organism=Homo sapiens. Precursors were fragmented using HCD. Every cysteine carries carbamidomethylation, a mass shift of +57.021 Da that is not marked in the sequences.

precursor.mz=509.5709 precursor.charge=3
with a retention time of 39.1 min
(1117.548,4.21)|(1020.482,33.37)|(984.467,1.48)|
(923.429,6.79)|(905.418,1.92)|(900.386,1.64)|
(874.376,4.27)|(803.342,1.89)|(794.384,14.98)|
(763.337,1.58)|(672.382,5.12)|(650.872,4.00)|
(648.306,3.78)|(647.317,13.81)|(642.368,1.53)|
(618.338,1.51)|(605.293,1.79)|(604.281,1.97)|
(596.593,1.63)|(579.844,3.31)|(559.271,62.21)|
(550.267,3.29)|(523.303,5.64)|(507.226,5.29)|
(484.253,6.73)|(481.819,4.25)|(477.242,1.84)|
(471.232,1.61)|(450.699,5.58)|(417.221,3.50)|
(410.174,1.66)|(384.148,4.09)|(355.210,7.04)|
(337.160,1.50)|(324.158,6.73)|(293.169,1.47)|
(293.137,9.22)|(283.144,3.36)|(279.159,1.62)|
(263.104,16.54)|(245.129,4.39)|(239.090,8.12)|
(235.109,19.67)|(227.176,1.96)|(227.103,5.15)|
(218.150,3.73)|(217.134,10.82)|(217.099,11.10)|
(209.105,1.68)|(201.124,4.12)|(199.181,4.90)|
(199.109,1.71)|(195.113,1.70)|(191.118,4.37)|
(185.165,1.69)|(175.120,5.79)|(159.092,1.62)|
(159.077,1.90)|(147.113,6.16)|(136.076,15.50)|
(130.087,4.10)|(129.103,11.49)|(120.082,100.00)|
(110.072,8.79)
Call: FDFPPEFYEHAK [99%]
Molecular formula: C75H95N15O20
Calculated mass: 1525.6878 Da
Bonds covered: 10 of 11
Protein match: Guanine nucleotide-binding protein G(s) subunit alpha isoforms short (GNAS, P63092)
Observed mass: 1525.691 Da
Order not fixed by the main ion series: F1-D2
Labelled peaks: 147.113: y1, 218.150: y2, 355.210: y3, 484.253: y4, 647.317: y5, 794.384: y6, 923.429: y7, 1020.482: y8, 559.271: y9^2, 263.104: b2, 410.174: b3, 507.226: b4, 604.281: b5, 129.103: y1-H2O, 130.087: y1-NH3, 201.124: y2-NH3, 905.418: y7-H2O, 550.267: y9-H2O^2, 235.109: a2, 195.113: int(PP), 199.109: int(PE-CO), 209.105: int(HA), 217.134: int(FP-CO), 227.103: int(PE), 245.129: int(FP), 324.158: int(PPE), 763.337: int(PPEFYE), 803.342: int(PEFYEH), 110.072: immonium H, 120.082: immonium F, 136.076: immonium Y